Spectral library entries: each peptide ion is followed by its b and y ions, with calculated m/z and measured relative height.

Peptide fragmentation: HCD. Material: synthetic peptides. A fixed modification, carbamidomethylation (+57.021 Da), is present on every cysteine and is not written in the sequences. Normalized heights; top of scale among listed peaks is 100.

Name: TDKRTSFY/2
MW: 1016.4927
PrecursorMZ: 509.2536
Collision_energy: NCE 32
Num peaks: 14
182.081 100 y1
217.082 16 b2
329.150 19 y2
345.182 7 b6++
401.216 79 y6++
418.717 23 b7++
458.730 26 y7++
501.278 8 b4
602.326 10 b5
673.330 28 y5
689.358 19 b6
801.425 45 y6
836.426 32 b7
916.452 18 y7

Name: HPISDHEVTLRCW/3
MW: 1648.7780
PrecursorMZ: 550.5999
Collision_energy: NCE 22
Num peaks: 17
205.097 8 y1
235.119 15 b2
344.164 35 b6++
365.128 4 y2
408.685 100 b7++
458.220 54 b8++
482.239 4 y7++
508.743 12 b9++
521.229 8 y3
634.313 12 y4
687.321 8 b6
708.340 12 y11++
723.351 4 b12++
735.361 38 y5
756.867 85 y12++
834.429 27 y6
963.472 8 y7

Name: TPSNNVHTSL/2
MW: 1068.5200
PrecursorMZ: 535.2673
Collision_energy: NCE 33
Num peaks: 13
110.071 59 H immonium
132.102 59 y1
199.108 43 b2
219.134 50 y2
320.182 24 y3
375.680 50 b7++
426.204 18 b8++
457.241 62 y4
469.720 47 b9++
484.743 70 y9++
613.294 18 b6
784.395 21 y7
871.427 100 y8

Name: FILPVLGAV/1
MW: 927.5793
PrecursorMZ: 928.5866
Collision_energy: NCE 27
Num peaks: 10
261.160 11 b2
359.229 10 y4
374.244 9 b3
471.297 6 b4
555.350 100 y6
570.365 30 b5
668.434 20 y7
683.449 25 b6
740.471 9 b7
811.508 18 b8

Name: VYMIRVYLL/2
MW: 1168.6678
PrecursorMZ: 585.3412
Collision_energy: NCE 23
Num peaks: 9
132.102 18 y1
245.186 42 y2
263.139 63 b2
519.794 25 b8++
762.433 21 b6
776.503 26 y6
907.543 100 y7
925.496 48 b7
1038.580 30 b8